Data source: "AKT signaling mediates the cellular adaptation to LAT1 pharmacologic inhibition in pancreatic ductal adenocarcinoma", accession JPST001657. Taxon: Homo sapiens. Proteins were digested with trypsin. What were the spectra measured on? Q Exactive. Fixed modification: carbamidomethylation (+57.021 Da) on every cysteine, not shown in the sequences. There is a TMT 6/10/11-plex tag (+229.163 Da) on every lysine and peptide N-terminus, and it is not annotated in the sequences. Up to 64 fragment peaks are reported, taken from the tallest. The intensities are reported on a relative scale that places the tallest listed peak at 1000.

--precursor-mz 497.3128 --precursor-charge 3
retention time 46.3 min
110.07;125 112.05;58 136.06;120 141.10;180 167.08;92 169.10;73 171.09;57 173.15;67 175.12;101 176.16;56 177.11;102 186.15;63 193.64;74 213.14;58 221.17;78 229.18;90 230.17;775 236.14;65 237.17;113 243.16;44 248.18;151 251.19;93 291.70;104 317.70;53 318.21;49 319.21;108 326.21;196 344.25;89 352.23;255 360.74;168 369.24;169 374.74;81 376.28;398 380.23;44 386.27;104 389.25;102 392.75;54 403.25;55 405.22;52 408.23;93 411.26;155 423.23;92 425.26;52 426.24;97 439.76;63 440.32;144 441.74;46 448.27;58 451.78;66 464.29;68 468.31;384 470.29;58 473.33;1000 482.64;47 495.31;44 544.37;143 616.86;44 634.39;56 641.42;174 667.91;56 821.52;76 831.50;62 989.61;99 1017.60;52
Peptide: unidentified